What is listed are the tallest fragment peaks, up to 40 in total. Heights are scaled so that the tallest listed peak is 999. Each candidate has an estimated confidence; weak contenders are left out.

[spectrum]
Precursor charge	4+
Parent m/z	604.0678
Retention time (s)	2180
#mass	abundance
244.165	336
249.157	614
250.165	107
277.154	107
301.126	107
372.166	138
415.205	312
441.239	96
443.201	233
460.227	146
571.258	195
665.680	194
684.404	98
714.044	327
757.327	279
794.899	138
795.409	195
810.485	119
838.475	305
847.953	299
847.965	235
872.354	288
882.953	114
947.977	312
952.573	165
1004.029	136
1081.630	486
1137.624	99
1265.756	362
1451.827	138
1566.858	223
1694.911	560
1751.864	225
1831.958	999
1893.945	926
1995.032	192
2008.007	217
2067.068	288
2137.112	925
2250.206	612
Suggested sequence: YLAAYHQDADALGALRPTLEPK
Certainty: 99%
Mods: none | Molecular formula: C109H169N29O33 | Mass error: -0.7 ppm | Explained intensity: 58% | Bond coverage: 11 of 21 | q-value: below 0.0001 | Organism: Caulobacter vibrioides | Precursor neutral mass: 2412.242 Da | Order not shown by the fragments: A9-D10, A11-L12, G13-R16, P17-E20, P21-K22
Identified fragments:
ion	m/z
y2	244.165
y6	684.404
y10	1081.630
y12	1265.756
y14	1451.827
y15	1566.858
y16	1694.911
y16^2+	847.953
y17	1831.958
y18	1995.032
y18^3+	665.680
y20	2137.112
y21	2250.206
b2	277.154
b7-H2O^2+	415.205
a2	249.157
int AYH	372.166
int AAYH	443.201

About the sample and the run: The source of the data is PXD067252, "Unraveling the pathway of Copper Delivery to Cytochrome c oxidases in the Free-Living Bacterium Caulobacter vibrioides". The sample is from Caulobacter vibrioides NA1000. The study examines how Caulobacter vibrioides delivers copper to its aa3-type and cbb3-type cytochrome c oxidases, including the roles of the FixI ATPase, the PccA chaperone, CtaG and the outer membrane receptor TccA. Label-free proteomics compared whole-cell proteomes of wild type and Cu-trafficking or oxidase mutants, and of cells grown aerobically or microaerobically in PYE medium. Sample conditions: strain: NA1000; material: whole cells. The digestion used trypsin. Measured on timsTOF Pro.